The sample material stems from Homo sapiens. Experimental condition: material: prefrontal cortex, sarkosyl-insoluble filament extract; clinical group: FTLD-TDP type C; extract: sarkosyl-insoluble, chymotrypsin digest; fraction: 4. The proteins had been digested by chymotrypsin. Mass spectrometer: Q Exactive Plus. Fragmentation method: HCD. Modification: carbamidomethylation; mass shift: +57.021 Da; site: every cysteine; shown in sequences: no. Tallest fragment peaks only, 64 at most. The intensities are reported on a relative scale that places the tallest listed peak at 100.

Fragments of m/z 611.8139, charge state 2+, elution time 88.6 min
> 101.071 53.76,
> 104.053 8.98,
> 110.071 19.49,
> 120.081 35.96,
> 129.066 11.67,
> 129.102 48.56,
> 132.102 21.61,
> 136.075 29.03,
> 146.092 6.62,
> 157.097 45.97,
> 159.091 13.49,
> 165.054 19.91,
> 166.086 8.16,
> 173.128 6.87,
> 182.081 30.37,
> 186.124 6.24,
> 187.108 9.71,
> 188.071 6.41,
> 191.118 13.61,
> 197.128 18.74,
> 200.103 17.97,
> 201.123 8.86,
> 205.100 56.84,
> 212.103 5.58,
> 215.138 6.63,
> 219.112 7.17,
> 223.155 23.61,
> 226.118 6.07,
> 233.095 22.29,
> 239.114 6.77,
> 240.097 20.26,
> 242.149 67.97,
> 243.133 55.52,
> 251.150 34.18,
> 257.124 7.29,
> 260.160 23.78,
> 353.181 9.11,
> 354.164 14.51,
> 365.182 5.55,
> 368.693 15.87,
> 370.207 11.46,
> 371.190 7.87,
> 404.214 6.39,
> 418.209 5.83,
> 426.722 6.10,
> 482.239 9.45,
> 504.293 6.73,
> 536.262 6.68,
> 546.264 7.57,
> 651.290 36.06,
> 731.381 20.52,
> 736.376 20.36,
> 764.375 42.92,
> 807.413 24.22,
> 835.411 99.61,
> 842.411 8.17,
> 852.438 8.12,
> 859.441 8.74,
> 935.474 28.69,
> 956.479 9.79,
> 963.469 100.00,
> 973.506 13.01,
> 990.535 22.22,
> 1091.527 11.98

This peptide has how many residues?
A total of 10 residues.

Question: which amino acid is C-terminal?
That is leucine or isoleucine (L/I).

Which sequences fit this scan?
TMFRDIAQQL [almost certain]

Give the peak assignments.
mz,ion
101.07,Q immonium
104.05,M immonium
120.08,F immonium
132.10,y1
200.10,internal AQ
205.10,a2
233.10,b2
242.15,y2-H2O
243.13,y2-NH3
257.12,internal QQ
260.16,y2
370.21,y3-H2O
371.19,y3-NH3
418.21,b7(2+)
482.24,b8(2+)
536.26,b4
546.26,b9(2+)
651.29,b5
736.38,a6
764.38,b6
807.41,a7
835.41,b7
935.47,a8
963.47,b8
973.51,y8-NH3
990.54,y8
1091.53,b9

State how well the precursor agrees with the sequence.
Calculated m/z: 611.8161; error: -3.6 ppm.